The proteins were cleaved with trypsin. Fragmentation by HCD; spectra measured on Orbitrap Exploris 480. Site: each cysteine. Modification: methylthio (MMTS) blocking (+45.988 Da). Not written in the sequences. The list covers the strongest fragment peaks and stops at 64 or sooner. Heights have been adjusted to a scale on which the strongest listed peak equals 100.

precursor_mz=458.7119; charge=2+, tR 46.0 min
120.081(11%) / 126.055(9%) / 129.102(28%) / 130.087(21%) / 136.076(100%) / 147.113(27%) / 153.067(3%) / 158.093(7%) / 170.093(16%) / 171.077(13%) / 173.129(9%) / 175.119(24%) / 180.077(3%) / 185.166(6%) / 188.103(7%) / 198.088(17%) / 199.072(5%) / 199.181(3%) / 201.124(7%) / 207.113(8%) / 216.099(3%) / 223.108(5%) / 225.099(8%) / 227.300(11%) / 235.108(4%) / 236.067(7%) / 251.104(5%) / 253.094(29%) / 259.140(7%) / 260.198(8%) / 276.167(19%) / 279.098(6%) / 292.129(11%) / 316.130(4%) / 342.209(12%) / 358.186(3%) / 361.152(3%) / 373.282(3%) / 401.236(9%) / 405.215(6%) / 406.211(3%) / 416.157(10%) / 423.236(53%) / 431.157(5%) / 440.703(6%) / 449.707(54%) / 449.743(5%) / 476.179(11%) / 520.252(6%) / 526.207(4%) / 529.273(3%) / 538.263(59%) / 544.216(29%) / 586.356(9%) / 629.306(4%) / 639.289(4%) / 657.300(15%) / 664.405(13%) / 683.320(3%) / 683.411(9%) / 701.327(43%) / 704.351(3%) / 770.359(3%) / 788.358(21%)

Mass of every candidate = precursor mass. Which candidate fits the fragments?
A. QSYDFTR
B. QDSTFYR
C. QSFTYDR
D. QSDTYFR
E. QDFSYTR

QSYDFTR, labeled A. Count of matched b and y ions: 7 for A, 2 for B, 4 for C, 4 for D and 3 for E.

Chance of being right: 99%
Assignments:
  175.119 y1+
  276.167 y2+
  423.236 y3+
  538.263 y4+
  701.327 y5+
  788.358 y6+
  216.099 b2+
  158.093 y1-NH3+
  259.140 y2-NH3+
  406.211 y3-NH3+
  520.252 y4-H2O+
  683.320 y5-H2O+
  198.088 b2-H2O+
  199.072 b2-NH3+
  361.152 b3-H2O+
  476.179 b4-H2O+
  188.103 a2+
  449.707 p-H2O++
  223.108 internal SY-CO
  251.104 internal SY
  279.098 internal YD
  120.081 immonium F
  136.076 immonium Y